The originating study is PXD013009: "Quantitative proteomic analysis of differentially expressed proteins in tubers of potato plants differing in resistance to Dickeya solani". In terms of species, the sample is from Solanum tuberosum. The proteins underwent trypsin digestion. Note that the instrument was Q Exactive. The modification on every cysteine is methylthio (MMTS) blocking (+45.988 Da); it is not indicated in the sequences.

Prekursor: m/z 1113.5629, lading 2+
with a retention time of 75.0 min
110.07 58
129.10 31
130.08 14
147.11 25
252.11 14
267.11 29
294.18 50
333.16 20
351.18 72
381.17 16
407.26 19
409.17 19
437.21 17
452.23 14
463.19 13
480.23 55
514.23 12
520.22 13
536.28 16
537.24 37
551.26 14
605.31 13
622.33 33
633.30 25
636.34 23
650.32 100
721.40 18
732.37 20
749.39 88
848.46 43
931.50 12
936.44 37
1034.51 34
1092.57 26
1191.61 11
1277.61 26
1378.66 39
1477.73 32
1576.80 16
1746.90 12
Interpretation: VNHEGLVVTGGQVGNENDIFK (prob. 98%)
Formula: C96H152N28O33; Calculated mass: 2225.1077 Da; Precursor mass error: +1.6 ppm; Bond coverage: 13 of 20; Observed mass: 2225.111 Da; Order taken from the database: V1-H3, G10-Q12, G14-E16, N17-D18
Peak assignments: immonium H 110.07, y1-H2O 129.10, y1-NH3 130.08, y1 147.11, internal NH 252.11, internal HE 267.11, y2 294.18, b3-H2O 333.16, b3 351.18, y3 407.26, b4-NH3 463.19, b5-NH3 520.22, b5 537.24, a6 622.33, b6-NH3 633.30, y5 636.34, b6 650.32, a7 721.40, b7-NH3 732.37, b7 749.39, b8 848.46, b9-H2O 931.50, y8 936.44, b12 1191.61, y12 1277.61, y13 1378.66, y14 1477.73, y15 1576.80, y17 1746.90